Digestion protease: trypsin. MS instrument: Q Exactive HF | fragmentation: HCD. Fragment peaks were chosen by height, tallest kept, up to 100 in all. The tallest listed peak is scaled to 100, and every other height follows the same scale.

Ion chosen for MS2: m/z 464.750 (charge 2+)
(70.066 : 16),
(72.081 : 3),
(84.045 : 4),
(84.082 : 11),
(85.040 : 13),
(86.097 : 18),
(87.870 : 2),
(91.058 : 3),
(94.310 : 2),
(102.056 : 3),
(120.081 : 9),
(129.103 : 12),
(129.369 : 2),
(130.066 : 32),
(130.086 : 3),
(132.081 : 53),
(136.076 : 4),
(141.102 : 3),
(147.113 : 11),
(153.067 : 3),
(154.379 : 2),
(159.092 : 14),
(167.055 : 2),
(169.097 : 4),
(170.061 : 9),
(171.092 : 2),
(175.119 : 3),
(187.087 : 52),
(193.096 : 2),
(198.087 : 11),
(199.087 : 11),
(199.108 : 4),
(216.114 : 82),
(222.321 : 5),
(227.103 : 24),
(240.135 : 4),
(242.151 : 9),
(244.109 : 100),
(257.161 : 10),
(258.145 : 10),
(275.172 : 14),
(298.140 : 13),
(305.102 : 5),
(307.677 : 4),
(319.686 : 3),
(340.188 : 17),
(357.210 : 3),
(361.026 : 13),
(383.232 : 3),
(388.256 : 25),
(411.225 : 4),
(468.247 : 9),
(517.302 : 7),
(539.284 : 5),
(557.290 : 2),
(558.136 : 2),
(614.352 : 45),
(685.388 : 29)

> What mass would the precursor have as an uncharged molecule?
Multiplying (m/z − 1.00728) by 2 gives a neutral mass of 927.485 Da.

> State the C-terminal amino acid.
Lysine, written K.

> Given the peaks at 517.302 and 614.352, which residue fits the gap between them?
The difference is 97.050, which corresponds to proline (P), residue mass 97.053.

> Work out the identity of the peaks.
{"y1": 147.11, "y2": 275.17, "y3": 388.26, "y4": 517.30, "y5": 614.35, "y5^2": 307.68, "y6": 685.39, "b2": 244.11, "y1-18": 129.10, "y1-17": 130.09, "y2-18": 257.16, "y2-17": 258.15, "a2": 216.11, "internal-AP-28": 141.10, "internal-AP": 169.10, "internal-PE-28": 199.11, "internal-PE": 227.10, "internal-LQ": 242.15, "internal-APE": 298.14, "internal-PEL": 340.19, "internal-APEL": 411.23, "internal-PELQ": 468.25, "immonium P": 70.07, "immonium E-18": 84.05, "immonium K-17": 84.08, "immonium L/I": 86.10, "immonium E": 102.06, "immonium W": 159.09}

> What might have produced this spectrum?
GWAPELQK (0.99)

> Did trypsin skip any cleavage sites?
Count: 0.

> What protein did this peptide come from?
UV excision repair protein RAD23 (SMACR_02013, A0A8S8ZUM0), residues 35 to 42.